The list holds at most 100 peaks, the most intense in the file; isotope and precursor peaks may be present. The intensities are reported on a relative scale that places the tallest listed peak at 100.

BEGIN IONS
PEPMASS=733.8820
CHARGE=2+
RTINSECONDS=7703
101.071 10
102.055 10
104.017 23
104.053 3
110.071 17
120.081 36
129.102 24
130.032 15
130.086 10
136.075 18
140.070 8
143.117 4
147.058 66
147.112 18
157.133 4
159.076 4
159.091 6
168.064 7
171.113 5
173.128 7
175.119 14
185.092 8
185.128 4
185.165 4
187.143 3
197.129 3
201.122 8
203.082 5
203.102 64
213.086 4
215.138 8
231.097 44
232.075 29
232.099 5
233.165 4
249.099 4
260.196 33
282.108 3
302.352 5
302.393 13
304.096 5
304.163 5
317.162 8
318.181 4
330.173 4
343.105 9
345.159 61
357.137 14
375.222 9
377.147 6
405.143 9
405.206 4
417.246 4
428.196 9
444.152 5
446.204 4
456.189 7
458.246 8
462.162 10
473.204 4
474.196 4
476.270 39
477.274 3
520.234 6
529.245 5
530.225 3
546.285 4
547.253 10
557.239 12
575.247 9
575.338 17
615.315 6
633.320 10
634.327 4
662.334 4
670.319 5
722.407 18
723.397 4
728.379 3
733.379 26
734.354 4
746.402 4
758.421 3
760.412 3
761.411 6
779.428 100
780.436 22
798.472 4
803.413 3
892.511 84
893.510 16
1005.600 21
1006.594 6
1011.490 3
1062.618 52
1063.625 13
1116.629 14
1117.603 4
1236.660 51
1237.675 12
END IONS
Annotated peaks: y1 +K 147.112 | y2 +L 260.196 | y3 +D 375.222 | y4 +T 476.270 | y5 +V 575.338 | y6 +F 722.407 | y7 +G 779.428 | y8 +L 892.511 | y9 +L 1005.600 | y10 +G 1062.618 | y11 +C[Propionamide] 1236.660 | b2 +TE 231.097 | b3 +C[Propionamide] 405.143 | b4 +G 462.162 | b5 +L 575.247 | y1-H2O 129.102 | y1-NH3 130.086 | y7-H2O 761.411 | b2-H2O 213.086 | b4-H2O 444.152 | b5-H2O 557.239 | b6-H2O 670.319 | a2 203.102 | a3 377.147 | a5 547.253 | int GL-CO 143.117 | int GL 171.113 | int VT-CO 173.128 | int VT 201.122 | int C[Propionamide]G 232.075 | int EC[Propionamide] 304.096 | int GFV 304.163 | int LGF 318.181 | int C[Propionamide]GL 345.159 | int GFVT 405.206 | int LGFV 417.246 | int C[Propionamide]GLL 458.246 | int EC[Propionamide]GL 474.196 | imm E 102.055 | imm F 120.081 | b2 iso1 232.099 | y4 iso1 477.274 | y7 iso1 780.436 | y8 iso1 893.510 | y9 iso1 1006.594 | y10 iso1 1063.625 | y11 iso1 1237.675
Best candidate: TEC[Propionamide]GLLGFVTDLK
Confidence in the match: strong, 90%
Modifications: propionamide on C3; Formula: C65H107N15O21S; Precursor mass error: +0.5 ppm; Explained intensity: 68%; Bond coverage: 11 of 12; Observed mass: 1465.749 Da

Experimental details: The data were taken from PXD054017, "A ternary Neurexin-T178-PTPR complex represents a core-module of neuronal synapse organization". Species in the dataset: Mus musculus and Rattus norvegicus. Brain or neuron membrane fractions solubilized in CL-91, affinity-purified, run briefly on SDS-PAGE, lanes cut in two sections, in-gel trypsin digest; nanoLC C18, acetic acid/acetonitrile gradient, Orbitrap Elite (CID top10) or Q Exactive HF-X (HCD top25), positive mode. The digestion used trypsin. Tandem mass spectra were obtained by HCD.